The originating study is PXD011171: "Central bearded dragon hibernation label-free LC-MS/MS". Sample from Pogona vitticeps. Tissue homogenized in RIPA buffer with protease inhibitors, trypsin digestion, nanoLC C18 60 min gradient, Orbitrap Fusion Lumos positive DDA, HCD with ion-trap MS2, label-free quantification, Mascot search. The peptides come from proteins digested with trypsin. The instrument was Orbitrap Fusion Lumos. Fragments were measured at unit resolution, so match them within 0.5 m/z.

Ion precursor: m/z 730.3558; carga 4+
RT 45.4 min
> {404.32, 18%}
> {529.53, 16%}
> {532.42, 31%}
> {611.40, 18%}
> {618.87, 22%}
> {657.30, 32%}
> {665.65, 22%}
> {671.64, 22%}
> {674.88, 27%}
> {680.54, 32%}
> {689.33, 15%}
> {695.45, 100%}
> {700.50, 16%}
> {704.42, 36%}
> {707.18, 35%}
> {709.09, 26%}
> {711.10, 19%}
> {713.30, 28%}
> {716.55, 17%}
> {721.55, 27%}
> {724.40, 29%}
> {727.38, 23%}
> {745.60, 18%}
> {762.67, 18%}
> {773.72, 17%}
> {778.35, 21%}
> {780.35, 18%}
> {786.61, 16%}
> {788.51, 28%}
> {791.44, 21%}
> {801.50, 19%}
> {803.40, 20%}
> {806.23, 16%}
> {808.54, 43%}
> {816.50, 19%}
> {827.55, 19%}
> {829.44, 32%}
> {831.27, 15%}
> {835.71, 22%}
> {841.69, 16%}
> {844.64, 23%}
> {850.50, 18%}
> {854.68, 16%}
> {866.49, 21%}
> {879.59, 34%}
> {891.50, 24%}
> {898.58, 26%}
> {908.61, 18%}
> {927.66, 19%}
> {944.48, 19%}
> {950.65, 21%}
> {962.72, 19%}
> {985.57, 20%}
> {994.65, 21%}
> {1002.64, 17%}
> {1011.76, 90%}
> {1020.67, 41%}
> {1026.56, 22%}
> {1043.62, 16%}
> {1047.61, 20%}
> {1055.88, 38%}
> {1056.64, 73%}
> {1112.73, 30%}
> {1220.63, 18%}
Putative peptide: HGNRHTLQLYKC(+57.02)TEDDAAIYQASAR (prob. 0.99)
Modifications: carbamidomethylation on C12
Theoretical neutral mass: 2917.3889 Da
Precursor error: +1.8 ppm
Matched intensity: 35%
Backbone bonds with an ion: 10 of 24
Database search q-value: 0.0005
Source protein: non-specific serine/threonine protein kinase (ALPK3, A0ABM5EWX4)
Protein positions: 138-162
Species: Pogona vitticeps
Measured neutral mass: 2917.394 Da
Peaks accounted for: 404.32 [y4]; 529.53 [b9++]; 532.42 [y5]; 657.30 [b16+++]; 695.45 [y6]; 704.42 [b18+++]; 808.54 [y7]; 816.50 [b7]; 879.59 [y8]; 944.48 [b8]; 950.65 [y9]; 1011.76 [b17-H2O++]; 1020.67 [b17++]; 1055.88 [b18++]; 1112.73 [b19++]; 1220.63 [b10]